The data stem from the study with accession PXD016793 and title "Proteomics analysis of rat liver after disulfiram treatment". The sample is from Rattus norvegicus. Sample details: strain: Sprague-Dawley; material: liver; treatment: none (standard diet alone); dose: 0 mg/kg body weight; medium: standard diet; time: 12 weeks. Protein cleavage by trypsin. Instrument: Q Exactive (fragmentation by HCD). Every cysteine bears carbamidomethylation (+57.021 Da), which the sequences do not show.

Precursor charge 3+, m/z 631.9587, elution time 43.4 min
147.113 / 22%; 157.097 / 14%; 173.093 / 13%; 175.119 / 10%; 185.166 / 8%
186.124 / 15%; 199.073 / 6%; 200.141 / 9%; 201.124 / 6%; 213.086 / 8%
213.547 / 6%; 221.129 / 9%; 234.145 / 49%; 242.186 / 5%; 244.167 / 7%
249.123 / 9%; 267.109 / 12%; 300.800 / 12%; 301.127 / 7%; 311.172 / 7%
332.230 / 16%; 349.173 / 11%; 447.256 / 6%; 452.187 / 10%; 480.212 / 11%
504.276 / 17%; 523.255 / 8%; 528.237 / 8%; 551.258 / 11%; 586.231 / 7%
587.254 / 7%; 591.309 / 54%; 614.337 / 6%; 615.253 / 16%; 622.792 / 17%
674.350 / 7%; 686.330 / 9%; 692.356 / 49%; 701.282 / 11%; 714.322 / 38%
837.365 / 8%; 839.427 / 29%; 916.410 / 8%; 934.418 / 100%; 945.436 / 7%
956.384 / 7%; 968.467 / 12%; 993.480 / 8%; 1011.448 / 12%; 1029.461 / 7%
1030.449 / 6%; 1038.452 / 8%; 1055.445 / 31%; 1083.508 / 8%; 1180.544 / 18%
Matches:
1. VGQEHYPN[+0.9840]EFTSGDGKK (98%)
PTMs: deamidation on N8
Formula: C82H120N22O30
Theoretical neutral mass: 1892.8541 Da
Backbone bonds with an ion: 11 of 16
From protein: Beta-ureidopropionase (Upb1, Q03248)
Position in protein: 289-305
Taxon: Rattus norvegicus
Neutral mass: 1892.854 Da
Order not fixed by the main ion series: V1-G2, Q3-H5, P7-N8, G15-K16
Assignments:
* 147.113 = y1
* 332.230 = y3
* 447.256 = y4
* 504.276 = y5
* 591.309 = y6
* 692.356 = y7
* 839.427 = y8
* 968.467 = y9
* 1180.544 = y11
* 157.097 = b2
* 551.258 = b5
* 714.322 = b6
* 1055.445 = b9
* 674.350 = y7-H2O
* 686.330 = a6
* 186.124 = int. GK
* 213.086 = int. PN[+0.9840]
* 221.129 = int. FT-CO
* 249.123 = int. FT
* 267.109 = int. EH
* 452.187 = int. GQEH